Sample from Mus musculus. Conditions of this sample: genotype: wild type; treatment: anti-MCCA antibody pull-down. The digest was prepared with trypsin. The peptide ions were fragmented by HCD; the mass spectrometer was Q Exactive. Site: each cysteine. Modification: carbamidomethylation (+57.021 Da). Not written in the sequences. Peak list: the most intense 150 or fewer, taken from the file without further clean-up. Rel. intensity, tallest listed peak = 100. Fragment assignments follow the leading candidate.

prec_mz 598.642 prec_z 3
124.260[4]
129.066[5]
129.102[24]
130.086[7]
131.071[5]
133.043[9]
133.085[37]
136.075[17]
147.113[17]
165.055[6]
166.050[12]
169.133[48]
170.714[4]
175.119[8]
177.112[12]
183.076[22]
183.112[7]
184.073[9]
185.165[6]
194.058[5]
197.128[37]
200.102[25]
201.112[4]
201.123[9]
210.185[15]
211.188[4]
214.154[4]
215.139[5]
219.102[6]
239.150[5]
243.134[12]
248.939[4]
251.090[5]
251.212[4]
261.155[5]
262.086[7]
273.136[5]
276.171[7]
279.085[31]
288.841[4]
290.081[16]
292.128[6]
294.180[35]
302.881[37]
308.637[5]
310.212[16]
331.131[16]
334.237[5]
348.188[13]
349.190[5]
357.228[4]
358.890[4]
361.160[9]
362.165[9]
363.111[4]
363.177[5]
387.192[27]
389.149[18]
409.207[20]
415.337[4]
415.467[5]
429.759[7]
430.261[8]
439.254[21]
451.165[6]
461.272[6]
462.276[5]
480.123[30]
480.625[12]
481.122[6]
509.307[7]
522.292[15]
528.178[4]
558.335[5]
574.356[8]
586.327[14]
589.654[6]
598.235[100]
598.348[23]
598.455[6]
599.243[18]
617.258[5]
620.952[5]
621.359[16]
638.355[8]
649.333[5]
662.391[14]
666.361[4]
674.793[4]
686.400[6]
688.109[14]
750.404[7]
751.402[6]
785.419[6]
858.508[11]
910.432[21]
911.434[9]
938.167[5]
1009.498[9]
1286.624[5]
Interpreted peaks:
- y1-H2O, 129.102
- y1-NH3, 130.086
- immonium C(cam), 133.043
- y1, 147.113
- b2-NH3, 183.076
- b2, 200.102
- y2-H2O, 276.171
- y2, 294.180
- int. PVI, 310.212
- int. VCE, 389.149
- y3, 409.207
- int. PVIE, 439.254
- b5, 509.307
- y4, 522.292
- int. PVIEF, 586.327
- y5, 621.359
- b6, 638.355
- y6, 750.404
- y6 iso1, 751.402
- b7, 785.419
- y7, 910.432
- y7 iso1, 911.434
- y8, 1009.498
Potential peptides:
  AQPVIEFVCEVLDFK - very strong, 99%
Modified residues: only the fixed ones | Bonds covered: 11 of 14 | Protein's organism: Mus musculus